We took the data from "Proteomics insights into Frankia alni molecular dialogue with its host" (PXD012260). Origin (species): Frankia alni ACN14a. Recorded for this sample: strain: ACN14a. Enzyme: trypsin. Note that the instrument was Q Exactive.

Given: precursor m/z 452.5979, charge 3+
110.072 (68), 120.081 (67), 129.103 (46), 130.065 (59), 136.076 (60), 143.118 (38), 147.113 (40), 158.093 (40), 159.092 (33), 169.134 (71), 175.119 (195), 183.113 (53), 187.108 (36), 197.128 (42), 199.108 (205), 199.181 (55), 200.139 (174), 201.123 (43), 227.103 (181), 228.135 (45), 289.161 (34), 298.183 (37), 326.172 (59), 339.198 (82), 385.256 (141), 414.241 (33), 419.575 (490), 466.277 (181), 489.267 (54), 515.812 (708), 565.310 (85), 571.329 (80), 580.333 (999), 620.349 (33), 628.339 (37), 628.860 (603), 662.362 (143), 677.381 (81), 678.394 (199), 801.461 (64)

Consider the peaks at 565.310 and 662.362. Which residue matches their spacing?
Between the peaks lies a gap of 97.052, matching proline (P), for which the residue mass is 97.053.

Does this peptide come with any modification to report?
Modifications to report: none.

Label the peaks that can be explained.
580.333 y10++, 515.812 y9++, 628.860 y11++, 419.575 y11+++, 199.108 PE-CO internal, 678.394 parent++, 175.119 y1, 227.103 PE internal, 466.277 y8++, 662.362 y6, 565.310 y5, 571.329 y10-H2O++, 169.134 a2, 136.076 Y immonium, 326.172 b3, 228.135 LGG internal, 197.128 b2, 158.093 y1-NH3, 289.161 y3, 620.349 y11-NH3++

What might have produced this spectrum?
VPEVLRPYLGGR
ID confidence: confident